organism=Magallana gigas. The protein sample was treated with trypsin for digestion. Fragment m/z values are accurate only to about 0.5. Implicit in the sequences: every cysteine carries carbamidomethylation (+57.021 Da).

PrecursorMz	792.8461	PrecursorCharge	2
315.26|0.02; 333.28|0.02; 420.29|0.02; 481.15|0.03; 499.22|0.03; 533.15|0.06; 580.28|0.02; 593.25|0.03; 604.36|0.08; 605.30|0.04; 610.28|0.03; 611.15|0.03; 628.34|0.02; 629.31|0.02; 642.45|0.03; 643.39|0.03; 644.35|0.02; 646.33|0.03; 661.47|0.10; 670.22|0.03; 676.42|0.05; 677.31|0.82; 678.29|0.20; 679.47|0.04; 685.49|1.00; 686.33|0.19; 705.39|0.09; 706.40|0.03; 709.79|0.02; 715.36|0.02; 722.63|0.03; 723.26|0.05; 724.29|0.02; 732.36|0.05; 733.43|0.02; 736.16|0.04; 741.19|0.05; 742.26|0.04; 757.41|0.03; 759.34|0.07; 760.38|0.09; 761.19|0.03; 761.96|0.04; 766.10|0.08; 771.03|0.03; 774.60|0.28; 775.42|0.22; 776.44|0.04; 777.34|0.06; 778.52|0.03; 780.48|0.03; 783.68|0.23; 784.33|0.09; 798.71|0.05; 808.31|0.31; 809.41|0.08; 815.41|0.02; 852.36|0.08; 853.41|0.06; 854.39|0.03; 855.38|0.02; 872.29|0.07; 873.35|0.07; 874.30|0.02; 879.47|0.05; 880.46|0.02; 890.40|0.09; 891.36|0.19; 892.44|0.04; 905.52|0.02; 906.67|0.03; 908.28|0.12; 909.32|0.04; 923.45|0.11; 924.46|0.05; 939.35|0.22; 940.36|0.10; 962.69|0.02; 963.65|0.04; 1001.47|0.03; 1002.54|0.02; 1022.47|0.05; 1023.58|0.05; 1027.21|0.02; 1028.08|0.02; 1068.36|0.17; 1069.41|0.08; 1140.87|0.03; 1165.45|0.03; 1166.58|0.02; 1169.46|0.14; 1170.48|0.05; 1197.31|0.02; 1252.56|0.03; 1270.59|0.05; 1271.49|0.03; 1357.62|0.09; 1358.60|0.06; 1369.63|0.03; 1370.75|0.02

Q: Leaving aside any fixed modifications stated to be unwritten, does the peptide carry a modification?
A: No modification to report.

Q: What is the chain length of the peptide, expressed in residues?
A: Length: 13 residues.

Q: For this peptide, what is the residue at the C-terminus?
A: K, that is, lysine.

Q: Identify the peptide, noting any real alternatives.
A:
1. LNSTTEMMPCSWK 99%

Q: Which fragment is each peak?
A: 333.28 [y2]; 420.29 [y3]; 580.28 [y4]; 677.31 [y5]; 808.31 [y6]; 939.35 [y7]; 1068.36 [y8]; 1169.46 [y9]; 1270.59 [y10]; 1357.62 [y11]; 646.33 [b6]; 777.34 [b7]; 908.28 [b8]; 1165.45 [b10]; 499.22 [b5-18]; 628.34 [b6-18]; 759.34 [b7-18]; 760.38 [b7-17]; 890.40 [b8-18]; 891.36 [b8-17]; 783.68 [prec-18^2]; 678.29 [y5 M+1]; 761.19 [b7-17 M+1]; 778.52 [b7 M+1]; 809.41 [y6 M+1]; 892.44 [b8-17 M+1]; 909.32 [b8 M+1]; 940.36 [y7 M+1]; 1069.41 [y8 M+1]; 1166.58 [b10 M+1]; 1170.48 [y9 M+1]; 1271.49 [y10 M+1]; 1358.60 [y11 M+1]

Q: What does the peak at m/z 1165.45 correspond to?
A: m/z 1165.45 represents b10, namely the first 10 residues (LNSTTEMMPC), charge 1+.

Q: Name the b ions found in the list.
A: b6, b7, b8 and b10.

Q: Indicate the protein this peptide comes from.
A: glycine dehydrogenase (aminomethyl-transferring) (CGI_10021361, K1RG52), residues 579 to 591; it is shared, with other genes numbering 1.

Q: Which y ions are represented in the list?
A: y2, y3, y4, y5, y6, y7, y8, y9, y10 and y11.